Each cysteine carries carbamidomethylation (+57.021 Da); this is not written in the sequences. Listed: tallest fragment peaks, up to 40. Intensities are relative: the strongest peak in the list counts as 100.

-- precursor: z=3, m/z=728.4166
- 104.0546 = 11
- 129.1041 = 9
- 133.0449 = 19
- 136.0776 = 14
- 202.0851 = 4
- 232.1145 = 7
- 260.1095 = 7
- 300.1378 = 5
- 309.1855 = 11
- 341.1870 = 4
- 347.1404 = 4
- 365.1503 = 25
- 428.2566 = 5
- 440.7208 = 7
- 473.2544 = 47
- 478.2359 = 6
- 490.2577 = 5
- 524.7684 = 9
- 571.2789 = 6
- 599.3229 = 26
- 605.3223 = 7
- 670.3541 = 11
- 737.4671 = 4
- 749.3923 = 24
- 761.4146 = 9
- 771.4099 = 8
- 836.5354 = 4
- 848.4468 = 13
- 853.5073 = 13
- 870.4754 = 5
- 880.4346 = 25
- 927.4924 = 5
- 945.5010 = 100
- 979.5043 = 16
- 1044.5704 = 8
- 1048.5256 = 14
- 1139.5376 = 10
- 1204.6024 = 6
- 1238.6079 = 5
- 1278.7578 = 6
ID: NSYIPTTKPIVVVTAPGPGSGK [90%]
Mods: none
Precursor mass error: +12.9 ppm
Bonds covered: 8 of 21
From protein: DUF1846 domain-containing protein (RAK27_14905, A0AAW9JT05)
Organism: Carnobacterium maltaromaticum
Neutral mass: 2182.228 Da
Order not shown by the fragments: N1-S2, P5-K8, P9-V12, P16-K22
Peak labels:
599.3229 y7
365.1503 b3
136.0776 Y immonium
853.5073 y18^2
670.3541 y8
129.1041 y1-H2O
771.4099 y9
478.2359 b4
1278.7578 y14
428.2566 internal PTTK
870.4754 y10
347.1404 b3-H2O
202.0851 b2

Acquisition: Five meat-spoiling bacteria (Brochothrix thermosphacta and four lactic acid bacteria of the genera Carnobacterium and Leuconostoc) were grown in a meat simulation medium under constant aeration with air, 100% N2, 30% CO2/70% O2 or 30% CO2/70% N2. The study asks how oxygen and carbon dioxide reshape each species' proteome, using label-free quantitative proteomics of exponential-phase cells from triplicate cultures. Sample conditions: material: bacterial cells; medium: meat simulation medium; time: exponential growth phase. The digest was prepared with trypsin. Fragmentation by HCD; spectra measured on Q Exactive HF-X.